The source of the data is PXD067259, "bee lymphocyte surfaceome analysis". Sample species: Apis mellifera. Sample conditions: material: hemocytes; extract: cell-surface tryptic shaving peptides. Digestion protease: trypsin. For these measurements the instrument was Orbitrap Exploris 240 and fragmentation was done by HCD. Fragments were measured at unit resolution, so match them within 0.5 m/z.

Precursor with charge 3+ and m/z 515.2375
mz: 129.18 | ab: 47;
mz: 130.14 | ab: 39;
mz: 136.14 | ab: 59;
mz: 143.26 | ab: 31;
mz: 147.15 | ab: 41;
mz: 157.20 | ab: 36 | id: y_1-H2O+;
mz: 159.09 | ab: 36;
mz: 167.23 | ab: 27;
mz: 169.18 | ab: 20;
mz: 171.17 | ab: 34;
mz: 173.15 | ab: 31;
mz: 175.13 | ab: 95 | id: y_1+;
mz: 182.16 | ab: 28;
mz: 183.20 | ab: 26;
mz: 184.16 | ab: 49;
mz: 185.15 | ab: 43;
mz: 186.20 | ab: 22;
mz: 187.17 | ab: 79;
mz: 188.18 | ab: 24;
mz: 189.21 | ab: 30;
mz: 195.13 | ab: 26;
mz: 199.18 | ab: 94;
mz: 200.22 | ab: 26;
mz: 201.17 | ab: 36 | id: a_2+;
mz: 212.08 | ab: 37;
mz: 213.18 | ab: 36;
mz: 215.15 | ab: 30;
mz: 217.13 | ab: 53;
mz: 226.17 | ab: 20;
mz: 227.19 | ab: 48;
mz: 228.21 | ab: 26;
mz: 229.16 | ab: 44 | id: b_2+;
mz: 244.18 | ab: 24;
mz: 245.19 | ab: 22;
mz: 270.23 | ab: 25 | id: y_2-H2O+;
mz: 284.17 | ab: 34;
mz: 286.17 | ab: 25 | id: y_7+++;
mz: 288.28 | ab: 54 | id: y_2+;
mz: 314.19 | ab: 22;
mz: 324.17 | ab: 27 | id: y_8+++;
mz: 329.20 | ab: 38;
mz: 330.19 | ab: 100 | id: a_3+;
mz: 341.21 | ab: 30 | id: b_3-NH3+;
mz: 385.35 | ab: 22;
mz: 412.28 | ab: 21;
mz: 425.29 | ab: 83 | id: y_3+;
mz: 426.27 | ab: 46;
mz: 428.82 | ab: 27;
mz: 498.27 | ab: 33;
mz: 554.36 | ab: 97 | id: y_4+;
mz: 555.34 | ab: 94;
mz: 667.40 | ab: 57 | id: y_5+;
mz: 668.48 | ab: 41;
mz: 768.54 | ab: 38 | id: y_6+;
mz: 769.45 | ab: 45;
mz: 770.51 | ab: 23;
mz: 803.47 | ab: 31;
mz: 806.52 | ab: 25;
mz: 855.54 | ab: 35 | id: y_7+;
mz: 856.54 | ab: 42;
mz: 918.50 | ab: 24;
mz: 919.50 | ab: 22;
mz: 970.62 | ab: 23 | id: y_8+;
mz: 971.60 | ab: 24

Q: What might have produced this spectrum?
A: NNEDTDSTIEHLR
Probability correct: 99%
Other possibilities: -

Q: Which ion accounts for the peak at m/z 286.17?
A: The signal at m/z 286.17 is annotated y_7+++: the last 7 residues (STIEHLR), charge 3+.

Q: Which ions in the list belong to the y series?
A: y1, y2, y3, y4, y5, y6, y7 and y8.

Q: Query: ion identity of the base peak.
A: At m/z 330.19: a_3+, corresponding to the first 3 residues (NNE), charge 1+, minus CO.

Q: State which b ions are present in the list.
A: b2.